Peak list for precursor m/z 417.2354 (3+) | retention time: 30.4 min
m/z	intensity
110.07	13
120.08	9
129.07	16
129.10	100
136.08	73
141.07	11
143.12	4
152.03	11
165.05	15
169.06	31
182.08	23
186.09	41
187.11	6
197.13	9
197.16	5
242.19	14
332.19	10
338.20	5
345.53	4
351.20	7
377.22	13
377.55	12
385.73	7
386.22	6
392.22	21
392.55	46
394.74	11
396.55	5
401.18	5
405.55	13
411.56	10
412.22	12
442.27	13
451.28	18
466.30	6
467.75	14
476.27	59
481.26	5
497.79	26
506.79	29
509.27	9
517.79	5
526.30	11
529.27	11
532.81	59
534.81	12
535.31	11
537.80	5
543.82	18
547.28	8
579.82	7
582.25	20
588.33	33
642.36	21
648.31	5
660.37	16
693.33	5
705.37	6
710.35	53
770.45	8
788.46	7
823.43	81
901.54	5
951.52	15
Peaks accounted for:
* 182.08 = y1
* 582.25 = y4
* 710.35 = y5
* 823.43 = y6
* 412.22 = y6++
* 951.52 = y7
* 476.27 = y7++
* 532.81 = y8++
* 186.09 = b2
* 534.81 = b9++
* 467.75 = y7-NH3++
* 588.33 = y9-NH3++
* 169.06 = b2-NH3
* 526.30 = b9-NH3++
* 411.56 = parent-NH3+++
* 242.19 = internal IK
* 401.18 = internal RED
* 529.27 = internal KRED
* 136.08 = imm Y
Interpretation: GQIKIKREDY
Certainty: 99%
Also possible: none
Mods: none
Elemental formula: C55H92N16O17
Bond coverage: 6 of 9
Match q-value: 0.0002
Organism: Homo sapiens

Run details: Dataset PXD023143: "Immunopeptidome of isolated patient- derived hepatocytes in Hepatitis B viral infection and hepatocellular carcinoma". Origin (species): Homo sapiens. Experimental condition: extract: HLA-I bound peptides (immunoprecipitation). No protease digestion was performed before the peptides were measured. Which instrument and fragmentation? Orbitrap Fusion Lumos and HCD.